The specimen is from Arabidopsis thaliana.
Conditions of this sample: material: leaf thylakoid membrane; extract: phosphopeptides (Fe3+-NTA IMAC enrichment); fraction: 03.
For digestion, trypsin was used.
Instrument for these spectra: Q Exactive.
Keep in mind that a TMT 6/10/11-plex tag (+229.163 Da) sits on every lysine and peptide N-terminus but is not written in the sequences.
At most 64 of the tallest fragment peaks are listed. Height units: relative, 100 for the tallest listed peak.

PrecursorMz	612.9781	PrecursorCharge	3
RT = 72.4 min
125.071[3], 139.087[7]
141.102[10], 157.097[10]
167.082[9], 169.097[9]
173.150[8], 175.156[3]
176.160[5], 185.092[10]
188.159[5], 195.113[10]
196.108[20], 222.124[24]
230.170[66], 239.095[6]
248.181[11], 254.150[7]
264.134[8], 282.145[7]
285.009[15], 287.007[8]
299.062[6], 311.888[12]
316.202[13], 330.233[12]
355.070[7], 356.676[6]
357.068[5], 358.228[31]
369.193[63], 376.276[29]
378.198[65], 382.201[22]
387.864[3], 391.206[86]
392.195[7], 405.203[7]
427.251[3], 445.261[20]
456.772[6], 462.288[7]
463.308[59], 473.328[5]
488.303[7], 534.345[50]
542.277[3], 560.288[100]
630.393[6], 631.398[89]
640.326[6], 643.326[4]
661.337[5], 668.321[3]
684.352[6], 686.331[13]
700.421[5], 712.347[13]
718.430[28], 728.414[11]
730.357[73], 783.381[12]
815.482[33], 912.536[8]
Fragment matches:
ion	m/z
int PA-CO	141.102
int PS-CO	157.097
int PS-H2O	167.082
int PA	169.097
int PS	185.092
int PP	195.113
intact tag	230.170
int PPS-H2O	264.134
int PPS	282.145
y_4++	316.202
a_1+	330.233
b_1+	358.228
y_1+	376.276
b_2-H2O+	427.251
b_2+	445.261
y_7++	456.772
y_2+	463.308
y_3+	534.345
b_3-H2O+	542.277
b_3+	560.288
y_4+	631.398
b_4-H2O+	643.326
b_4+	661.337
y_5-H2O+	700.421
y_5+	718.430
b_5-H3PO4+	730.357
y_6+	815.482
y_7+	912.536
Possible sequences:
1. QSDTS(ph)PPPSPASK	98%
Formula: C70[13C]8H128N17[15N]2O29P | Explained intensity: 59% | Bond coverage: 11 of 12 | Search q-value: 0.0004 | Measured neutral mass: 1835.912 Da | Stretches of unproven order: S5-P6